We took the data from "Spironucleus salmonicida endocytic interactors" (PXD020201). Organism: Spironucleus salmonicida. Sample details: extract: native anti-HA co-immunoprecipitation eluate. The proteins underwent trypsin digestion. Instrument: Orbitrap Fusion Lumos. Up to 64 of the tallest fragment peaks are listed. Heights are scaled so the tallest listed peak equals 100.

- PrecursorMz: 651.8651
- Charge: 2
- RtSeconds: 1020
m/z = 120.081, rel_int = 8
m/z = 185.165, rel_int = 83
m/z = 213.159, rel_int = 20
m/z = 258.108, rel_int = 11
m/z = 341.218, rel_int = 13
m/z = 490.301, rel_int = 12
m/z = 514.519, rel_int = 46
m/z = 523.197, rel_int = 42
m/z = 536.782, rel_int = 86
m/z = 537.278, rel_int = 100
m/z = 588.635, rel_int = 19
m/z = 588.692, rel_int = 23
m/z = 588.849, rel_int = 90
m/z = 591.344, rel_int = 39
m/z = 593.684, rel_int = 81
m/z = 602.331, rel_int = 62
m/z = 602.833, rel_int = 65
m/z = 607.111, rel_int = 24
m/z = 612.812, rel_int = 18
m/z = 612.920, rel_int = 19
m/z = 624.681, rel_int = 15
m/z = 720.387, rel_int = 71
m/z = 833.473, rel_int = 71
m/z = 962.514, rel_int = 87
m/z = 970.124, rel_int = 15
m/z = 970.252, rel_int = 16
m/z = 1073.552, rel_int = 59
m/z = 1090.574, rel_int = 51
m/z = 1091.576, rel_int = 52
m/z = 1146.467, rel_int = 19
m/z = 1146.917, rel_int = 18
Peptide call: VLQELETKNTK - 0.99
Modified residues: none
Monoisotopic mass: 1301.7191 Da
Error: -2.6 ppm
Explained intensity: 66%
Protein match: Flagellar C1a complex subunit C1a-32 (SS50377_13035, V6LRJ0)
Species: Spironucleus salmonicida
Residues the ladder does not order: K8-K11
Interpreted peaks:
185.17	a2
213.16	b2
258.11	int. QE
341.22	b3
490.30	y4
536.78	y9-H2O^2+
537.28	y9-NH3^2+
591.34	y5
602.33	y10^2+
602.83	y10^2+ isotope
720.39	y6
833.47	y7
962.51	y8
1073.55	y9-NH3
1090.57	y9
1091.58	y9 isotope